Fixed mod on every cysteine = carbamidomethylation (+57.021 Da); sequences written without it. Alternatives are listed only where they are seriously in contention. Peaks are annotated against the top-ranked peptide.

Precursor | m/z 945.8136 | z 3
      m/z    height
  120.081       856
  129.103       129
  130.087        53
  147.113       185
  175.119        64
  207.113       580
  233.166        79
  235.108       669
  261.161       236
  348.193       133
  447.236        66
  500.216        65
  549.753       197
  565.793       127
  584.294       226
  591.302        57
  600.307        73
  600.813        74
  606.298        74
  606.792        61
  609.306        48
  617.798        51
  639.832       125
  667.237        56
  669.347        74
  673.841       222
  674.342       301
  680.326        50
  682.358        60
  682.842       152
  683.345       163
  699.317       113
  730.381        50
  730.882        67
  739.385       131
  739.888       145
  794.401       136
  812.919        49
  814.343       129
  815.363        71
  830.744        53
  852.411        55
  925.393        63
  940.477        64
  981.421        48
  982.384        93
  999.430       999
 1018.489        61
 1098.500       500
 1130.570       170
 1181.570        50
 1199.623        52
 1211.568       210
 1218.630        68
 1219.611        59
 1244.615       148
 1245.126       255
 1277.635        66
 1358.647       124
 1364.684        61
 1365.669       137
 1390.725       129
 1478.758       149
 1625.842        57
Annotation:
- 147.113: y(1) +K
- 447.236: y(3) +NW
- 584.294: y(4) +H
- 699.317: y(5) +D
- 814.343: y(6) +D
- 999.430: y(8) +GQ
- 500.216: y(8)^2
- 1098.500: y(9) +V
- 549.753: y(9)^2
- 1211.568: y(10) +L
- 606.298: y(10)^2
- 1358.647: y(11) +F
- 1244.615: y(21)^2
- 235.108: b(2) +SF
- 348.193: b(3) +I
- 609.306: b(11)^2
- 1364.684: b(12) +F
- 682.842: b(12)^2
- 739.385: b(13)^2 +L
- 812.919: b(14)^2 +F
- 129.103: y(1)-18
- 130.087: y(1)-17
- 925.393: y(7)-17
- 981.421: y(8)-18
- 982.384: y(8)-17
- 1365.669: y(23)-18^2
- 1199.623: b(11)-18
- 600.307: b(11)-18^2
- 673.841: b(12)-18^2
- 674.342: b(12)-17^2
- 730.381: b(13)-18^2
- 730.882: b(13)-17^2
- 207.113: a(2)
- 233.166: FI-28 internal
- 261.161: FI internal
- 120.081: F immonium
- 600.813: b(11)-18^2 iso1
- 683.345: b(12)^2 iso1
- 739.888: b(13)^2 iso1
- 1245.126: y(21)^2 iso1
Peptide matches:
1. SFIPVERAESTFLFLVGQDDHNWK, probability 0.98
Chemical formula: C131H191N33O38
Error: +5.7 ppm

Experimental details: Sample source (organism): Homo sapiens. Sample conditions: method: Q Exactive, LC-MS/MS. The digestion used trypsin. MS/MS fragmentation: HCD.